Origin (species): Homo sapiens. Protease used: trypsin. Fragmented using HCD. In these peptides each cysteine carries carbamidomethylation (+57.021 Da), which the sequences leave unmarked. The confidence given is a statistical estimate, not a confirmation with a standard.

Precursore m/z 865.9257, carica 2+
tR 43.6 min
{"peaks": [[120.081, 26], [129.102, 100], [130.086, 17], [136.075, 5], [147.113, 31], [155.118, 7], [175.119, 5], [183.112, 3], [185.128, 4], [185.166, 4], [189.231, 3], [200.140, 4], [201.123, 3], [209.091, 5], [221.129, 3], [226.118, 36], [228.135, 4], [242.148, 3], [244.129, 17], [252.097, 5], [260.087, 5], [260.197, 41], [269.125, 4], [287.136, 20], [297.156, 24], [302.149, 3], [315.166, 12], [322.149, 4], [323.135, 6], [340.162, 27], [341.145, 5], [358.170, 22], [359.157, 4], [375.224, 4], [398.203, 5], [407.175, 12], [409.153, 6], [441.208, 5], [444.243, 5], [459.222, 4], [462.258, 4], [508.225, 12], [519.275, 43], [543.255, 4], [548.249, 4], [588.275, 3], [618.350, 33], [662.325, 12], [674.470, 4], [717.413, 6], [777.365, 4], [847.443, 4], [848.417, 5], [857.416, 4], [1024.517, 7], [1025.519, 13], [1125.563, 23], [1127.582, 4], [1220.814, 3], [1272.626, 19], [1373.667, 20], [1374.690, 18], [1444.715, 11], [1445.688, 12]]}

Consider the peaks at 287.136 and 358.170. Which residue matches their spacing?
They sit 71.034 apart, and that matches alanine (A) (residue mass 71.037).

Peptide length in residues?
15 residues in total.

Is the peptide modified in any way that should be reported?
Modified: yes (carbamylation on the N-terminus).

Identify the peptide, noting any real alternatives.
1. [+43.0058]-DKATFTCFVVGSDLK - confident

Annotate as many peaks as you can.
Imm-F (120.081) | y1-H2O (129.102) | y1-NH3 (130.086) | y1 (147.113) | internal KA (200.140) | internal VGS-H2O (226.118) | internal VGS (244.129) | internal GSD (260.087) | y2 (260.197) | b2-H2O (269.125) | b2 (287.136) | b3-H2O (340.162) | b3-NH3 (341.145) | b3 (358.170) | internal VGSD (359.157) | y3 (375.224) | internal CFV (407.175) | internal FTC (409.153) | b4-H2O (441.208) | y4-H2O (444.243) | b4 (459.222) | y4 (462.258) | internal TCFV (508.225) | y5 (519.275) | b9-H2O++ (548.249) | b5-H2O (588.275) | y6 (618.350) | y7 (717.413) | y8-NH3 (847.443) | precursor-NH3++ (857.416) | y9 (1024.517) | y10 (1125.563) | y11 (1272.626) | y12 (1373.667) | y13 (1444.715)

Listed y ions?
y1, y2, y3, y4, y5, y6, y7, y9, y10, y11, y12 and y13.

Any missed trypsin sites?
1 missed: after K2.

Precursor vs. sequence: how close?
Calculated m/z 865.9245 implies an error of +1.3 ppm.